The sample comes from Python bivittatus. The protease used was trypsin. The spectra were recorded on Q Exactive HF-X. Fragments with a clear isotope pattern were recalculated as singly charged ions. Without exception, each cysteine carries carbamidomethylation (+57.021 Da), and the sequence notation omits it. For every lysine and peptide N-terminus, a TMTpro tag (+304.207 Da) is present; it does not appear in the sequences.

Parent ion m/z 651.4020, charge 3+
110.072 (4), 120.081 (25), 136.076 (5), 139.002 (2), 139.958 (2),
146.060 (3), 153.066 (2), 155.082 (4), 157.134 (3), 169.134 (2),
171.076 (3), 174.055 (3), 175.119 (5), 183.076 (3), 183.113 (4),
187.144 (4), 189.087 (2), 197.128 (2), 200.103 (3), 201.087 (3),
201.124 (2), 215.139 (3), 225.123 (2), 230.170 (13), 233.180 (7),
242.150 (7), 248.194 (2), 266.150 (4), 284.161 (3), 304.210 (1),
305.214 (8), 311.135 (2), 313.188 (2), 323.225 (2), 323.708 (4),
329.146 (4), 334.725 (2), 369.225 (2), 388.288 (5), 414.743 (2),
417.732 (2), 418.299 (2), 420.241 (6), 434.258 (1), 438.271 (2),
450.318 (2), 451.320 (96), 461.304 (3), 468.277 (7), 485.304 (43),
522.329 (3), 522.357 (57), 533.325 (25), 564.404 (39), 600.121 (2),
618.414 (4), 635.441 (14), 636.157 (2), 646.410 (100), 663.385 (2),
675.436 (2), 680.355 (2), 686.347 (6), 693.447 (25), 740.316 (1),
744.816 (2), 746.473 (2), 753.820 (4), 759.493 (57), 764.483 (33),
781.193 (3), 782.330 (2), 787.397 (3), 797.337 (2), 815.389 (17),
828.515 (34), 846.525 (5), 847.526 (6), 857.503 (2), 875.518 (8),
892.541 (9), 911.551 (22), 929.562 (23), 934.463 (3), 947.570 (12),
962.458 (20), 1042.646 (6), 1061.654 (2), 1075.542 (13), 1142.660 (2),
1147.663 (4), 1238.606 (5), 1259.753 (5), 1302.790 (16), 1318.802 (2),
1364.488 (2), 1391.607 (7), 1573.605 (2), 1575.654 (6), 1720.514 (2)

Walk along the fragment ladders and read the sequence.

A neutral mass of 1951.184 Da follows from the precursor at m/z 651.4020 with charge 3+.

In the y series, reading runs from the C-terminus and begins at water plus a proton (19.018):
y1 451.320: +432.302 = K(+304.21)
y2 564.404: +113.084 = L/I
y3 693.447: +129.043 = E
y4 764.483: +71.036 = A
y5 892.541: +128.058 = Q
From the final y ion to the whole peptide (MH+): 1059.65 = a gap, not read here

b ladder as read from the N-terminus, with a proton (1.007) as the base:
b1 420.241: +419.234 = D with the terminal +304.21
b2 533.325: +113.084 = L/I
b3 646.410: +113.085 = L/I
b4 759.493: +113.083 = L/I
b5 846.525: +87.032 = S
b6 947.570: +101.045 = T
b? 1259.753: +312.183 = a mass that would fit R + R
The whole peptide (MH+ - H2O) lies 674.43 above the last b ion, matching a gap, not read here

Joining the ladders at b 947.570 and y 892.541: 113.09 = L/I

The spectrum matches DLLISTLQAELK, whose calculated mass is 1951.185 Da. The masses do not tell L from I, so that choice is not read from the ladders.

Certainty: very high, 99%
Identified fragments: 451.320: y1, 564.404: y2, 693.447: y3, 764.483: y4, 892.541: y5, 420.241: b1, 533.325: b2, 646.410: b3, 759.493: b4, 846.525: b5, 947.570: b6, 1259.753: b9, 675.436: y3-H2O, 746.473: y4-H2O, 875.518: y5-NH3, 828.515: b5-H2O, 929.562: b6-H2O, 1042.646: b7-H2O, 618.414: a3, 171.076: int ST-H2O, 183.076: int AE-H2O, 183.113: int IS-H2O, 187.144: int TL-CO, 189.087: int ST, 197.128: int TL-H2O, 200.103: int QA, 201.087: int AE, 201.124: int IS, 215.139: int TL, 242.150: int LQ, 311.135: int QAE-H2O, 313.188: int LQA, 329.146: int QAE, 305.214: whole tag